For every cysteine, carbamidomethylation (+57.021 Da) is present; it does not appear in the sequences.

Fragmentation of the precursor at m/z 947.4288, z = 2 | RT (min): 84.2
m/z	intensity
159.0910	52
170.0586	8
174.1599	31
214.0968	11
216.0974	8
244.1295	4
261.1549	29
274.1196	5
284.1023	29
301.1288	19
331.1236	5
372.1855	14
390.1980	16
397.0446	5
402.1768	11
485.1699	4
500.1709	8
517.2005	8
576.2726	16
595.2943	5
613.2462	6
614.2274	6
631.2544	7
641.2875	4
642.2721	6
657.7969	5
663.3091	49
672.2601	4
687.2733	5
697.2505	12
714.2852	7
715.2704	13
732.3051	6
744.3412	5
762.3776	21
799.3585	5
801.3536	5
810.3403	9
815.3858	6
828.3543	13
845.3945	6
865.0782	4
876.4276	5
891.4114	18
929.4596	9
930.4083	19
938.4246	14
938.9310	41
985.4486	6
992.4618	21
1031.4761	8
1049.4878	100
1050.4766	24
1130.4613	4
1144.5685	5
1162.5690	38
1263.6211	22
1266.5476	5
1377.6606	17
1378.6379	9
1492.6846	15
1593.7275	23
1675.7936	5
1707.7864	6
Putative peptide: WNTDNTLGTEVSWENK - 0.99
Modifications: none
Chemical formula: C82H120N22O30
Theoretical neutral mass: 1892.8541 Da
Precursor error: -5.8 ppm
Matched intensity: 74%
Backbone bonds with an ion: 14 of 15
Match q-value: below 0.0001
Labelled peaks: 261.1549: y2; 390.1980: y3; 576.2726: y4; 663.3091: y5; 762.3776: y6; 891.4114: y7; 992.4618: y8; 1049.4878: y9; 1162.5690: y10; 1263.6211: y11; 1377.6606: y12; 1492.6846: y13; 1593.7275: y14; 1707.7864: y15; 301.1288: b2; 402.1768: b3; 517.2005: b4; 631.2544: b5; 244.1295: y2-NH3; 372.1855: y3-H2O; 1031.4761: y9-H2O; 1144.5685: y10-H2O; 284.1023: b2-NH3; 500.1709: b4-NH3; 614.2274: b5-NH3; 714.2852: b6-H2O; 715.2704: b6-NH3; 828.3543: b7-NH3; 985.4486: b9-H2O; 938.4246: precursor-H2O(2+); 938.9310: precursor-NH3(2+); 216.0974: int(NT); 274.1196: int(SW); 331.1236: int(NTD); 159.0910: Imm-W

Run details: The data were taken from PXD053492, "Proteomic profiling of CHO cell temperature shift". Material from Cricetulus griseus was analysed. Digestion enzyme: trypsin. The mass spectrometer used was Orbitrap Eclipse, with HCD as the fragmentation method.